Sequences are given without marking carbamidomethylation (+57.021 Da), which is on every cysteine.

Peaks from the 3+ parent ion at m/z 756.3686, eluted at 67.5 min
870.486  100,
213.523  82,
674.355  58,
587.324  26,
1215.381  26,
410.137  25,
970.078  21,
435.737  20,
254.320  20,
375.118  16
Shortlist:
1. RSEK(+42.01)M(+15.99)GAVFM(+15.99)DAPVSGGVGAAR (confidence 55%)
2. another sequence or form (confidence 45%)
Peaks accounted for:
ion	m/z
y10	870.49
y8	674.36
y7	587.32
int(FM(+15.99)D)	410.14
y10++	435.74

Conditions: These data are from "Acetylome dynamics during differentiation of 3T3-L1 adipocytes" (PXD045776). Sample: Mus musculus. Sample details: strain: 3T3-L1; material: differentiating adipocyte cells; extract: acetyl-lysine peptide immunoaffinity enrichment. The proteins underwent trypsin digestion. Acquisition was done on Q Exactive HF.